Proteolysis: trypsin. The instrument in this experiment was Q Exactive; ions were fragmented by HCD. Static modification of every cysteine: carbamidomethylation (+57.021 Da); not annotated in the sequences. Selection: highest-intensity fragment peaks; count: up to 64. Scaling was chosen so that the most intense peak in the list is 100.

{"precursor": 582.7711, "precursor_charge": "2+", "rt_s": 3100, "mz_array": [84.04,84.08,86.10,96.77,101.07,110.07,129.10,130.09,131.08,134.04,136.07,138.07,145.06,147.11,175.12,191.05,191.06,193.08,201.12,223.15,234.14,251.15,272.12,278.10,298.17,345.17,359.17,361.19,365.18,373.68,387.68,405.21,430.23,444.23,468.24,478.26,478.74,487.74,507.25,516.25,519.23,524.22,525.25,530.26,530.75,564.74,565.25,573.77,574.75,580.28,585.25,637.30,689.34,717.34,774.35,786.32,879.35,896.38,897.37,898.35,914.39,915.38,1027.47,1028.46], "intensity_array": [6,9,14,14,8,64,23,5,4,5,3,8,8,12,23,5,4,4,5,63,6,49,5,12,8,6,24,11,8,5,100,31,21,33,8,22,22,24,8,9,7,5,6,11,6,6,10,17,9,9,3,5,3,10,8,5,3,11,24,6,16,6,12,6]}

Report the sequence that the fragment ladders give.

The precursor at m/z 582.7711 with charge 2+ has a neutral mass of 1163.528 Da.

y fragments, read from the C-terminus, starting with one water and one proton (19.018):
y1 134.04: +115.02 = D
y2 191.06: +57.02 = G
y3 278.10: +87.04 = S
y? 585.25: +307.15 = a gap that this step does not resolve
y? 786.32: +201.07 = possibly N + S
y? 914.39: +128.07 = Q
y? 1027.47: +113.08 = L/I
Taking the last y ion from MH+ leaves 137.06 = H

b series | from N-terminus | start H+ (1.007):
b2 251.15: +250.14 = possibly H + L/I
b? 580.28: +329.13 = a gap that this step does not resolve
b? 717.34: +137.06 = H

Joining the ladders at b 717.34 and y 278.10: 170.10 = possibly A + V, or G + L/I

Sequence with mass gaps: HLQ[201.07]H[170.10]SGD. L = Leu or Ile.

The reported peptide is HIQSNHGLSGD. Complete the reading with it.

The gap of 201.07 is SN, calculated 201.075.
The gap of 170.10 is GL, calculated 170.106.
Calculated mass 1163.532 Da; observed 1163.528 Da.

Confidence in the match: 0.99
Identified fragments:
ion	m/z
Q-NH3 immonium	84.04
L/I immonium	86.10
Q immonium	101.07
H immonium	110.07
y1	134.04
int. SG	145.06
y2	191.06
int. LS	201.12
a2	223.15
b2	251.15
y3	278.10
b6++	359.17
b3-H2O	361.19
b7++	387.68
b8++	444.23
b9-H2O++	478.74
b9++	487.74
b10-H2O++	507.25
b10++	516.25
precursor-H2O++	573.77
b5	580.28
y6	585.25
b6	717.34
y8	786.32
y9-H2O	896.38
y9-NH3	897.37
y9	914.39
y10	1027.47